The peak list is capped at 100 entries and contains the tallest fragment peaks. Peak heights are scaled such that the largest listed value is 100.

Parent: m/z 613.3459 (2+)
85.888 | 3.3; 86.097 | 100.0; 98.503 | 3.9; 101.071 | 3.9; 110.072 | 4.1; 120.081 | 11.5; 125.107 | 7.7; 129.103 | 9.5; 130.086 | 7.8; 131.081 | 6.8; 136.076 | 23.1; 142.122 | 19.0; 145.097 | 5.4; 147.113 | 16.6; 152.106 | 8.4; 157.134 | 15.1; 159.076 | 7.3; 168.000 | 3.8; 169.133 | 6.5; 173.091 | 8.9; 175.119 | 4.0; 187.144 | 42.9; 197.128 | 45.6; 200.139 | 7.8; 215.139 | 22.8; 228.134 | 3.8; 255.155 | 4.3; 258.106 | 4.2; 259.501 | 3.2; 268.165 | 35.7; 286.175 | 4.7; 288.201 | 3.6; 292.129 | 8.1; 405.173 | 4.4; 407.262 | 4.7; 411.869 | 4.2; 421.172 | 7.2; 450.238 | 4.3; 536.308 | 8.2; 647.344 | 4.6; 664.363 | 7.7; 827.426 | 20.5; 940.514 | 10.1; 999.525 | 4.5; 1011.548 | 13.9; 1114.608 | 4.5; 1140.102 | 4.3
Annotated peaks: y1 +K 147.113 | y3 +FI 407.262 | y4 +E 536.308 | y5 +Q 664.363 | y6 +Y 827.426 | y7 +L 940.514 | y8 +A 1011.548 | b2 +LT 215.139 | b3 +A 286.175 | y1-H2O 129.103 | y1-NH3 130.086 | y5-NH3 647.344 | b2-H2O 197.128 | b3-H2O 268.165 | a2 187.144 | internal-TA-CO 145.097 | internal-TA 173.091 | internal-QE 258.106 | internal-YQ 292.129 | internal-QEF 405.173 | internal-YQE 421.172 | imm L/I 86.097 | imm Q 101.071 | imm F 120.081 | imm Y 136.076
Suggested sequence: LTALYQEFIK
Estimated confidence: high
Modifications: none; Formula: C59H92N12O16; Theoretical neutral mass: 1224.6754 Da; Share of listed intensity explained: 76%; Cleavages seen: 7 of 9; Source protein: Enolase (LOC103518187, A0A3Q0JGQ6); Species: Diaphorina citri; Stretches of unproven order: L1-T2, F8-I9

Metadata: Species sampled: Diaphorina citri. The proteins had been digested by trypsin. Which instrument? Q Exactive.